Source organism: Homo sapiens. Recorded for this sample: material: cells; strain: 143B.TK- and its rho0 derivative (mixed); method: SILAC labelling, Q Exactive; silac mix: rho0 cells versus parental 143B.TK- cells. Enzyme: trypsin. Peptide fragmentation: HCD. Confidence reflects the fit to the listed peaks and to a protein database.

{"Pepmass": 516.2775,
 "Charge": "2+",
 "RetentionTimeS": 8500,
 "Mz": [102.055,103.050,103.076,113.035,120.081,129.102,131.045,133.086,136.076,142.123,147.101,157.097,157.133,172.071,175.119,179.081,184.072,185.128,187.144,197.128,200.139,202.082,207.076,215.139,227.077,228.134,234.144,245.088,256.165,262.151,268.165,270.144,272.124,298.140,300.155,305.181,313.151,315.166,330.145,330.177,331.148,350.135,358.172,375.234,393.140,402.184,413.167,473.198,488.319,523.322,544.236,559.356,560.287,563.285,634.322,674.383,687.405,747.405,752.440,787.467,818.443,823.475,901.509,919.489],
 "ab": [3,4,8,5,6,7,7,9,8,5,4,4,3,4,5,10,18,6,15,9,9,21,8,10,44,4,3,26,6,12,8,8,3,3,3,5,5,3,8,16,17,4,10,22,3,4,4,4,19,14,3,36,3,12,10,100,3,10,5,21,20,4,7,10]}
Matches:
- [Carbamyl]-SNIDALLSR | 0.99
Modifications: carbamylation on the N-terminus | Elemental formula: C42H74N14O16 | Calculated mass: 1030.5407 Da | Precursor error: -0.3 ppm | Explained intensity: 52% | Bonds covered: 8 of 8 | Organism: Homo sapiens | Precursor neutral mass: 1030.540 Da | Residues whose order the peaks leave open: none
Ions assigned: 103.050: a1, 131.045: b1, 157.133: internal-AL-CO, 175.119: y1, 185.128: internal-AL, 200.139: internal-NI-CO, 227.077: b2-H2O, 228.134: internal-NI, 245.088: b2, 262.151: y2, 300.155: internal-IDA, 330.177: a3, 358.172: b3, 375.234: y3, 473.198: b4, 488.319: y4, 544.236: b5, 559.356: y5, 674.383: y6, 787.467: y7, 901.509: y8